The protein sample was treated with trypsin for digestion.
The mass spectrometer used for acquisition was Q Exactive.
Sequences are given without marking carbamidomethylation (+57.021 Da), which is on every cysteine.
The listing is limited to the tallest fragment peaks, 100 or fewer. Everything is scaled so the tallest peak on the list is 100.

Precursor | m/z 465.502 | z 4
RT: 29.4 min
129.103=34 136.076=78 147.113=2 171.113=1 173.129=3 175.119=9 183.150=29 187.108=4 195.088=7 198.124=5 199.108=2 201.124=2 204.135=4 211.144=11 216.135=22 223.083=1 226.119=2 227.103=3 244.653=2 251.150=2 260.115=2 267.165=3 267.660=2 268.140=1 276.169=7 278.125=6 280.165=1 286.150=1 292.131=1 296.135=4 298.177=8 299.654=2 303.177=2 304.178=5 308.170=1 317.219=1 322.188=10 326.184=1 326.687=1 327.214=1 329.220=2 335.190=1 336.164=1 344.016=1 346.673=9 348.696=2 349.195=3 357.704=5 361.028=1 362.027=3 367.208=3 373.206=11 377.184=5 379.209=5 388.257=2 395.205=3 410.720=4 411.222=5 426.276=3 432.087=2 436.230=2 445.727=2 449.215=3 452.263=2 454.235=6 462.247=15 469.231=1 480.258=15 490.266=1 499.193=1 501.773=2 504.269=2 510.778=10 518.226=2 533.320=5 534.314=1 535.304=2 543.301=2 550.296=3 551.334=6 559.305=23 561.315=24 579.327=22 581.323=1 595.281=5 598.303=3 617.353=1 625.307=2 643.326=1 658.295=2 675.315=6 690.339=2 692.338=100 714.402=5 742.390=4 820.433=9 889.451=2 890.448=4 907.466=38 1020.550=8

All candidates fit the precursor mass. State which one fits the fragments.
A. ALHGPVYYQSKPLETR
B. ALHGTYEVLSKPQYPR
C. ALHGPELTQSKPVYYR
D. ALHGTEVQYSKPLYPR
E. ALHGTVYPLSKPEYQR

ALHGTVYPLSKPEYQR (E). Ion types: b and y; matched: 4 for A, 5 for B, 3 for C, 4 for D and 18 for E.

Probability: 0.99
Fragment assignments: 175.119 y1; 303.177 y2; 595.281 y4; 692.338 y5; 346.673 y5^2; 820.433 y6; 410.720 y6^2; 907.466 y7; 454.235 y7^2; 1020.550 y8; 510.778 y8^2; 559.305 y9^2; 373.206 y9^3; 322.188 b3; 379.209 b4; 480.258 b5; 579.327 b6; 742.390 b7; 286.150 y2-17; 449.215 y3-17; 675.315 y5-17; 889.451 y7-18; 445.727 y7-17^2; 501.773 y8-18^2; 550.296 y9-18^2; 304.178 b3-18; 462.247 b5-18; 561.315 b6-18; 411.222 b8-18^2; 452.263 a5; 551.334 a6; 173.129 internal TV-28; 183.150 internal PL-28; 195.088 internal HG; 198.124 internal SK-18; 199.108 internal PE-28; 201.124 internal TV; 211.144 internal PL; 216.135 internal SK; 227.103 internal PE; 251.150 internal LH; 278.125 internal HGT-18; 280.165 internal PLS-18; 292.131 internal YQ; 296.135 internal HGT; 298.177 internal PLS; 308.170 internal LHG; 329.220 internal LSK; 395.205 internal HGTV; 518.226 internal PEYQ; 136.076 imm. Y